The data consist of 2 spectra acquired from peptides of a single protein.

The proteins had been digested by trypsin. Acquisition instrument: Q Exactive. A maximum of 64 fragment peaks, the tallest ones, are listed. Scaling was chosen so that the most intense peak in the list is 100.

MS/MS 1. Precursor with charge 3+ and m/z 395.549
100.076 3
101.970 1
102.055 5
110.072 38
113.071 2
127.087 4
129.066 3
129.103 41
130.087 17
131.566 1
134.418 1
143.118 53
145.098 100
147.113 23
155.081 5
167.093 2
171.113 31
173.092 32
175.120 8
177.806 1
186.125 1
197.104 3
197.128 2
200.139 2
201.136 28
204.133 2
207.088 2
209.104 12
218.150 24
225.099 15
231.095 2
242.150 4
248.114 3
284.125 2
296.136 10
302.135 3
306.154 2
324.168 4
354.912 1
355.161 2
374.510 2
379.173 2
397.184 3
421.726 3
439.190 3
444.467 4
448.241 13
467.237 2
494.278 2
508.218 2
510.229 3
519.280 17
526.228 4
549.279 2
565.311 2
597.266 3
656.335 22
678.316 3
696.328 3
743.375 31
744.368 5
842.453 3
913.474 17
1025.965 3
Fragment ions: 102.06 (immonium E) | 110.07 (immonium H) | 129.10 (y1-H2O) | 130.09 (y1-NH3) | 143.12 (int. AV-CO) | 145.10 (a2) | 147.11 (y1) | 155.08 (b2-H2O) | 171.11 (int. AV) | 173.09 (b2) | 197.10 (int. SH-CO) | 200.14 (y2-H2O) | 207.09 (int. SH-H2O) | 209.10 (int. HA) | 218.15 (y2) | 225.10 (int. SH) | 242.15 (int. AVA) | 284.13 (int. ATE-H2O) | 296.14 (int. SHA) | 302.14 (int. ATE) | 306.15 (int. VSH-H2O) | 324.17 (int. VSH) | 397.18 (int. SHAT) | 421.73 (y8++) | 448.24 (y4) | 519.28 (y5) | 656.34 (y6) | 743.38 (y7) | 913.47 (y9)
Possible identities:
1. TAVAVSHATEAK [very high]

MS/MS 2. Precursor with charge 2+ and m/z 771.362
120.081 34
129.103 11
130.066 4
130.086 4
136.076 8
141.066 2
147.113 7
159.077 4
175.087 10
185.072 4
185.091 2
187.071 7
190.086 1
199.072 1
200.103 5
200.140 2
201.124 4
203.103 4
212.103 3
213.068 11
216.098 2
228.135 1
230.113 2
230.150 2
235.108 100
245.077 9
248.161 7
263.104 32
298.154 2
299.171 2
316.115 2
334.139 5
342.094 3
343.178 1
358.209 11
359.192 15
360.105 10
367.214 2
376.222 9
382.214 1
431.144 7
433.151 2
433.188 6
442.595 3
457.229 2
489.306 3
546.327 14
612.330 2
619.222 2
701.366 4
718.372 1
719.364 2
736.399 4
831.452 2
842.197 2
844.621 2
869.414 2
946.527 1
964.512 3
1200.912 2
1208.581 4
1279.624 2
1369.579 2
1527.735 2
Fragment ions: 120.08 (immonium F) | 129.10 (y1-H2O) | 130.09 (y1-NH3) | 147.11 (y1) | 159.08 (int. AD-CO) | 187.07 (int. AD) | 212.10 (int. QT-H2O) | 230.11 (int. QT) | 230.15 (y2-H2O) | 235.11 (a2) | 245.08 (int. DE) | 248.16 (y2) | 263.10 (b2) | 299.17 (int. GIQ) | 316.12 (int. ADE) | 334.14 (b3) | 342.09 (int. DED-H2O) | 358.21 (y3-H2O) | 359.19 (y3-NH3) | 360.11 (int. DED) | 376.22 (y3) | 431.14 (int. ADED) | 489.31 (y4) | 546.33 (y5) | 736.40 (y6) | 964.51 (y8) | 1208.58 (y10) | 1279.62 (y11)
Possible identities:
1. DFADEDIW[Trp->Kynurenin]GIQTK [high]

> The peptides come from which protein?
Flagellar filament outer layer protein (HMPREF9195_02104, A0AA87TE87, Treponema medium).

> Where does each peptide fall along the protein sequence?
TAVAVSHATEAK (91-102), DFADEDIWGIQTK (293-305).

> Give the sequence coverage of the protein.
25 of its 355 residues (7%).